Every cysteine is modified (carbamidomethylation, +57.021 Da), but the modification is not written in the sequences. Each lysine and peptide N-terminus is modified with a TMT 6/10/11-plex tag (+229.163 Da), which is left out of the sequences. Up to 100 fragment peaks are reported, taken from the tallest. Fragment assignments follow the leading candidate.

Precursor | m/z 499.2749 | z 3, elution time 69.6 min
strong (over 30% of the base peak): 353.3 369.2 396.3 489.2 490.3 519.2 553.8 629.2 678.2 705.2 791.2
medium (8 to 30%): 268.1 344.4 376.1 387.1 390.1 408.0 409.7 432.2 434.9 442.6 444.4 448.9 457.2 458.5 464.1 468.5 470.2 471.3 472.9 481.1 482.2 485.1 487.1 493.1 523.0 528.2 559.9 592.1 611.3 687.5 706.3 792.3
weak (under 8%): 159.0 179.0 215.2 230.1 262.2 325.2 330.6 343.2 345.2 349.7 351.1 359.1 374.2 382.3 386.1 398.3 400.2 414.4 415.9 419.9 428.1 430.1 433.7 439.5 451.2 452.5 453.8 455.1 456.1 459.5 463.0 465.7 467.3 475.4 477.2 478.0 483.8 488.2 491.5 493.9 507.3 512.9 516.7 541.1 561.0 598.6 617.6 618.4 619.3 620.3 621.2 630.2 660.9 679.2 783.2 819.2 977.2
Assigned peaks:
- 262.2: y(2)
- 390.1: y(3)
- 519.2: y(4)
- 705.2: y(5)
- 353.3: y(5)++
- 409.7: y(6)++
- 428.1: b(2)
- 678.2: b(4)
- 791.2: b(5)
- 396.3: b(5)++
- 489.2: b(6)++
- 553.8: b(7)++
- 387.1: b(5)-H2O++
- 400.2: a(2)
- 487.1: a(3)
- 159.0: imm W
- 679.2: b(4) 13C
- 706.3: y(5) 13C
- 792.3: b(5) 13C
Sequence: VVSYLWEQSR, probability 0.99
Elemental formula: C66[13C]4H107N16[15N]O19; Mass error: -0.3 ppm; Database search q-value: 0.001

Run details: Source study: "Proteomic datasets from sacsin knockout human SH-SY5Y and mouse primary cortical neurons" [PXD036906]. Derived from Mus musculus. Digestion of the proteins employed trypsin. MS/MS fragmentation: CID. Fragment masses are of low resolution, good to about 0.5 m/z.